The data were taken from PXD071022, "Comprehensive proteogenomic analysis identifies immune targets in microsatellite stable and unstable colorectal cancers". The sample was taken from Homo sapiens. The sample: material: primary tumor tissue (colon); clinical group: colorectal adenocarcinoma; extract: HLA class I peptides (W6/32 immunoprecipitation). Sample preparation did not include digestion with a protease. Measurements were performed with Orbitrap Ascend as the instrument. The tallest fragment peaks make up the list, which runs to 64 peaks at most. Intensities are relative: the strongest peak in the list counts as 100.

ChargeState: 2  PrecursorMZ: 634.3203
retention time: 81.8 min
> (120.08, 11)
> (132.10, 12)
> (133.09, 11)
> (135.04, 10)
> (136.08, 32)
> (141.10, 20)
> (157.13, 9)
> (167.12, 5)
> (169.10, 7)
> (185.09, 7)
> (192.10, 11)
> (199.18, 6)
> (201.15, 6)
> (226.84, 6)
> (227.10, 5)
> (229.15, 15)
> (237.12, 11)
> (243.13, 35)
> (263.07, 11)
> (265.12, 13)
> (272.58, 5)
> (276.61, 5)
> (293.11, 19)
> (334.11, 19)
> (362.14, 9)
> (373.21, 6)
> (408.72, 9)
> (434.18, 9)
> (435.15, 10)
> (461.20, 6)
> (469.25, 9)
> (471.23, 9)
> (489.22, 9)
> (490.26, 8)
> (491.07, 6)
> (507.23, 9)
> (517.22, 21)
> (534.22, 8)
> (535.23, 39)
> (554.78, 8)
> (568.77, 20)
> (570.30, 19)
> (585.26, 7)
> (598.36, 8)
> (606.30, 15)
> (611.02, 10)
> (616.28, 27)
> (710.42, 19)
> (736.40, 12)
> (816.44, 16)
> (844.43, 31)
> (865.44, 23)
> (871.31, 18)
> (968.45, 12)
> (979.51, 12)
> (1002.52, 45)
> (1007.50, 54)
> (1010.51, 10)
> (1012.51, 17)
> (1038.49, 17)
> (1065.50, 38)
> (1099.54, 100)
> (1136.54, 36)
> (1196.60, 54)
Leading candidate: APSFERGVYEL, 99%
Molecular formula: C58H86N14O18
Monoisotopic mass: 1266.6245 Da
Error: +1.3 ppm
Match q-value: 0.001
Protein match: Probable C-mannosyltransferase DPY19L4 (DPY19L4, Q7Z388)
Species: Homo sapiens
Observed mass: 1266.626 Da
Order not fixed by the main ion series: F4-E5, R6-V8
Fragment annotation:
- 120.08: immonium F
- 132.10: y1
- 136.08: immonium Y
- 141.10: a2
- 169.10: b2
- 185.09: int(PS)
- 243.13: y2-H2O
- 265.12: int(YE-CO)
- 293.11: int(YE)
- 461.20: int(PSFE)
- 568.77: b10++
- 736.40: y6
- 816.44: a8
- 844.43: b8
- 979.51: a9
- 1007.50: b9
- 1012.51: y8
- 1099.54: y9
- 1136.54: b10
- 1196.60: y10